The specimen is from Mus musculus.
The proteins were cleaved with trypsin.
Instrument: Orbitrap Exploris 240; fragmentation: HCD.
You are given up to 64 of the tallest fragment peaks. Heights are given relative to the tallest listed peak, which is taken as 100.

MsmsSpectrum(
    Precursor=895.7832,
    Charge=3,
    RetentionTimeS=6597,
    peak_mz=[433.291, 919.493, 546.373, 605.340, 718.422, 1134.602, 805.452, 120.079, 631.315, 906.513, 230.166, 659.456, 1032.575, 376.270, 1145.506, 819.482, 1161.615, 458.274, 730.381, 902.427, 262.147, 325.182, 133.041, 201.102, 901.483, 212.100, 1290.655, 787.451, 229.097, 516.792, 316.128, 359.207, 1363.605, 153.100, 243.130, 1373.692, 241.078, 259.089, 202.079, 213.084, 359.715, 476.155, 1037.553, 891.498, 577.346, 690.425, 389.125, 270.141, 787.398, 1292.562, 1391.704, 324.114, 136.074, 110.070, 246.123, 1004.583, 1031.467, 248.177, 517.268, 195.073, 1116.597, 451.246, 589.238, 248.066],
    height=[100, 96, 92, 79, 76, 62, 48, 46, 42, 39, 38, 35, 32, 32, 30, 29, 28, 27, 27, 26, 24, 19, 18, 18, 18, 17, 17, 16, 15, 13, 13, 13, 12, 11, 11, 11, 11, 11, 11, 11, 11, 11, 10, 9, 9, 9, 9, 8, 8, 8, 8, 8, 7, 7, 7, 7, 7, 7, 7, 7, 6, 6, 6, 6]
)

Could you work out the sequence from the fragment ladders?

The precursor ion (m/z 895.7832, charge 3+) has a neutral mass of 2684.328 Da.

Reading the y ions from the C-terminus, with water plus a proton (19.018) as the start:
y1 376.270: +357.252 = K(+229.16)
y2 433.291: +57.021 = G
y3 546.373: +113.082 = L/I
y4 659.456: +113.083 = L/I
y5 819.482: +160.026 = C(+57.02)
y6 906.513: +87.031 = S
y7 1037.553: +131.040 = M
y8 1134.602: +97.049 = P
How far from the last y ion to MH+? 1550.73 = a gap that this step does not resolve

Series: b; read from: N-terminus; start: a proton (1.007):
b1 359.207: +358.200 = E with the terminal +229.16
b2 458.274: +99.067 = V
b3 605.340: +147.066 = F
b4 718.422: +113.082 = L/I
b5 805.452: +87.030 = S
b6 919.493: +114.041 = N
b7 1032.575: +113.082 = L/I
b8 1161.615: +129.040 = E
b9 1290.655: +129.040 = E
b10 1391.704: +101.049 = T

Between the cleavages of b 1391.704 and y 1134.602, by the precursor mass: 160.04 = C(+57.02)

The peptide that matches is (tmt)-EVFLSNLEETC(cam)PMSC(cam)ILGK(tmt), with a calculated mass of 2684.363 Da. Note that the steps do not separate L from I.

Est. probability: 99%
Fragment ions:
120.079	immonium F
133.041	immonium C(cam)
201.102	internal PM-CO
202.079	internal SN
229.097	internal PM
230.166	cleaved tag
241.078	internal EE-H2O
243.130	internal LE
248.066	internal SC(cam)
259.089	internal EE
316.128	internal PMS
359.207	b1+
376.270	y1+
389.125	internal C(cam)PM
433.291	y2+
458.274	b2+
476.155	internal C(cam)PMS
546.373	y3+
577.346	a3+
589.238	internal PMSC(cam)I
605.340	b3+
659.456	y4+
690.425	a4+
718.422	b4+
805.452	b5+
819.482	y5+
891.498	a6+
901.483	b6-H2O+
906.513	y6+
919.493	b6+
1004.583	a7+
1032.575	b7+
1037.553	y7+
1116.597	y8-H2O+
1134.602	y8+
1161.615	b8+
1290.655	b9+
1373.692	b10-H2O+
1391.704	b10+